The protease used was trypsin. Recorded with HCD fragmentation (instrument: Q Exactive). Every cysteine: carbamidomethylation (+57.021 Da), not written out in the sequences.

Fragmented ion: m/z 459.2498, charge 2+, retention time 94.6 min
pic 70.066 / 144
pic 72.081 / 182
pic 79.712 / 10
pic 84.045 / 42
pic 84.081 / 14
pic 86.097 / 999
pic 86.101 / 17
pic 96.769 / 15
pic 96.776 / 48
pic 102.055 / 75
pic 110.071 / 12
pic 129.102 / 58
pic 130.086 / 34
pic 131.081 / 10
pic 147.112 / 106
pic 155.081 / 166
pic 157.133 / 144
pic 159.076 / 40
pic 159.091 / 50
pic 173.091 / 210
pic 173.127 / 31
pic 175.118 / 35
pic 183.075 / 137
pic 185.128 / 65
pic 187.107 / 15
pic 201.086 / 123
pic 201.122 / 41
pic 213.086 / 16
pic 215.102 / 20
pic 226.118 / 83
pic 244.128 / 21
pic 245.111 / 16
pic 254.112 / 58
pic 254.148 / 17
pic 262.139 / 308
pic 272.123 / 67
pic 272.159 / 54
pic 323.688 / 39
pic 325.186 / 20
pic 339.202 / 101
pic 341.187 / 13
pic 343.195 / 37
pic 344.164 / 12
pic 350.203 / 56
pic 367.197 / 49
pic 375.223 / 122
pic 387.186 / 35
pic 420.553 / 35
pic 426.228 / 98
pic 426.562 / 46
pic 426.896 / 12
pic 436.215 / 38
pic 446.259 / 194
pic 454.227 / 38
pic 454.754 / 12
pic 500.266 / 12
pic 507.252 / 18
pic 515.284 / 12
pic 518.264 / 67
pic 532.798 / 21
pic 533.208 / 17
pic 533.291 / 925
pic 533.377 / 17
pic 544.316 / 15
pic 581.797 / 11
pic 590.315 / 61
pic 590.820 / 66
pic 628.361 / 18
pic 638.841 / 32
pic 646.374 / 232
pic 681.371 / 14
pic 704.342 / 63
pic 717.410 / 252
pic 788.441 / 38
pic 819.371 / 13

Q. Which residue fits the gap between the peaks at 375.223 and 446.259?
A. The observed gap, 71.036, agrees with the residue mass of alanine (A), 71.037.

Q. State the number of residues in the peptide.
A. It has 9 residues.

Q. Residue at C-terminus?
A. Lysine, written K.

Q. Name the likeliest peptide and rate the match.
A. EAALSAIDK (0.99)

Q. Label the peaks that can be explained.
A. 84.045 imm E-H2O; 84.081 imm K-NH3; 86.097 imm L/I; 102.055 a1; 129.102 y1-H2O; 130.086 y1-NH3; 131.081 int SA-CO; 147.112 y1; 157.133 int AL-CO; 159.076 int SA; 173.091 a2; 173.127 int LS-CO; 183.075 b2-H2O; 185.128 int AL; 201.086 b2; 201.122 int LS; 244.128 a3; 245.111 y2-NH3; 254.112 b3-H2O; 254.148 int ALS-H2O; 262.139 y2; 272.123 b3; 272.159 int ALS; 323.688 y6^2+; 343.195 int AALS; 350.203 y7-H2O^2+; 367.197 b4-H2O; 375.223 y3; 387.186 int SAID; 446.259 y4; 454.227 b5-H2O; 515.284 y5-H2O; 533.291 y5; 628.361 y6-H2O; 646.374 y6; 717.410 y7; 788.441 y8

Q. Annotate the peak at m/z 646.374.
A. Assignment for m/z 646.374: y6, i.e. the last 6 residues (LSAIDK), charge 1+.